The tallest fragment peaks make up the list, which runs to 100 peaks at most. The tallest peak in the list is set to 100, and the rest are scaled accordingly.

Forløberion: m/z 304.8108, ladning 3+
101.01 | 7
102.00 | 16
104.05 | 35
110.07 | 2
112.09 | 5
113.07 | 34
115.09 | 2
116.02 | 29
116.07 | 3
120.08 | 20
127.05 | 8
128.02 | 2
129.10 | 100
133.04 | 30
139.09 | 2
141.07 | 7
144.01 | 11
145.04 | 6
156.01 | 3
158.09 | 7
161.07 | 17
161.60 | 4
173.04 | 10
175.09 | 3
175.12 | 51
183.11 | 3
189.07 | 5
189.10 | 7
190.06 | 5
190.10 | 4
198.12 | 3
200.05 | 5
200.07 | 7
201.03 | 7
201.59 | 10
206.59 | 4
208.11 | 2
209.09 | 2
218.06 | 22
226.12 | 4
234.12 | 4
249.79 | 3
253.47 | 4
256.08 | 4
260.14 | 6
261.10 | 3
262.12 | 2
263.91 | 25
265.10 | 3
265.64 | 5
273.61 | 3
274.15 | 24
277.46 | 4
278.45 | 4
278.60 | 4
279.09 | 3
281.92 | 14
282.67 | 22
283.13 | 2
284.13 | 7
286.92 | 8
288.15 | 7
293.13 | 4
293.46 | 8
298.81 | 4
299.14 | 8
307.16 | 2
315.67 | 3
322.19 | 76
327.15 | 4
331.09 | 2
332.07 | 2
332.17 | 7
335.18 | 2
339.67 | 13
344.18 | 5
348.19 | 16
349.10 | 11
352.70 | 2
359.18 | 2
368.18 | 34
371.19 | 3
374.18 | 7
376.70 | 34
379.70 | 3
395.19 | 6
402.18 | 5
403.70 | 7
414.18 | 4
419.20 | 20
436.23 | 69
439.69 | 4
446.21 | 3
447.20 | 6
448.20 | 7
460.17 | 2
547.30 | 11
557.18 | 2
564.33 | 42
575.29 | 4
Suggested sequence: C(cam)GMKNFR
Posterior probability: 99%
Modifications: carbamidomethylation on C1 | Elemental formula: C37H61N13O10S2 | Error: -0.0 ppm | Matched intensity: 55% | Protein match: Ubiquitin-conjugating enzyme E2 L3 (UBE2L3, P68036) | Taxon: Homo sapiens | Order not shown by the fragments: none
Fragment ions:
104.05 → imm M
112.09 → imm R-17
120.08 → imm F
133.04 → a1
158.09 → y1-17
161.07 → internal GM-28
161.60 → y2^2+
175.12 → y1
189.07 → internal GM
190.06 → a2
200.05 → b2-18
218.06 → b2
234.12 → internal NF-28
260.14 → internal MK
262.12 → internal NF
274.15 → y4-17^2+
282.67 → y4^2+
298.81 → p-18^3+
299.14 → p-17^3+
322.19 → y2
331.09 → b3-18
339.67 → y5-17^2+
348.19 → y5^2+
349.10 → b3
368.18 → y6-17^2+
374.18 → internal MKN
376.70 → y6^2+
419.20 → y3-17
436.23 → y3
460.17 → b4-17
547.30 → y4-17
564.33 → y4

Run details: Sample: Homo sapiens. Sample details: strain: K562; material: cytoplasmic fraction; extract: total protein; method: nanoLC-MS/MS Q Exactive Plus, data-dependent. Digest: trypsin. Fragment ions were generated by HCD.